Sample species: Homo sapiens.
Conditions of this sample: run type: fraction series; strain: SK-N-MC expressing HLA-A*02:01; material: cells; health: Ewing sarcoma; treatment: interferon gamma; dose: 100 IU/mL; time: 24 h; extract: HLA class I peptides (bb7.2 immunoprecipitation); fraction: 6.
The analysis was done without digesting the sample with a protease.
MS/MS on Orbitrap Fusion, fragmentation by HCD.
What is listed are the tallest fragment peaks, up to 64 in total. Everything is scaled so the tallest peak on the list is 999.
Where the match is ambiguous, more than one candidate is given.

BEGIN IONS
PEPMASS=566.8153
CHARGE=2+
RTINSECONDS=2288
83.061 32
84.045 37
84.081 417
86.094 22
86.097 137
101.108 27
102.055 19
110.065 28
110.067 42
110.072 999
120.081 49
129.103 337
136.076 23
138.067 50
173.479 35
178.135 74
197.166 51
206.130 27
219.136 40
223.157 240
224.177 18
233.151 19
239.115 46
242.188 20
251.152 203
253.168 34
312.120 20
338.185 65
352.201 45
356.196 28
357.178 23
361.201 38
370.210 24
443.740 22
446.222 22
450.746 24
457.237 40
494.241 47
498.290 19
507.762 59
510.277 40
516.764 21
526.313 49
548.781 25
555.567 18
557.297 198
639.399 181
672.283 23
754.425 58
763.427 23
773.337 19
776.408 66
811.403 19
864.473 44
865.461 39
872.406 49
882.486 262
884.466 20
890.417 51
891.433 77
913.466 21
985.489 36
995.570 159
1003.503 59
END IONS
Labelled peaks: {"y2": 233.151, "y3": 370.210, "y4": 526.313, "y5": 639.399, "y6": 754.425, "y7": 882.486, "y8": 995.570, "y8^2": 498.290, "b2": 251.152, "b4": 494.241, "b6": 763.427, "b7^2": 450.746, "y3-H2O": 352.201, "y7-H2O": 864.473, "y7-NH3": 865.461, "b3-H2O": 361.201, "a2": 223.157, "int HT": 239.115, "int LQD": 357.178, "immonium Q-NH3": 84.045, "immonium L/I": 86.097, "immonium H": 110.072}
Candidates, best first: {"HLQDLRHTL": 0.99}
PTMs: none | Matched intensity: 54% | Cleavages seen: 7 of 8 | Protein: Uncharacterized protein KIAA2013 (KIAA2013, Q8IYS2) | Observed mass: 1131.616 Da | Residues the ladder does not order: T8-L9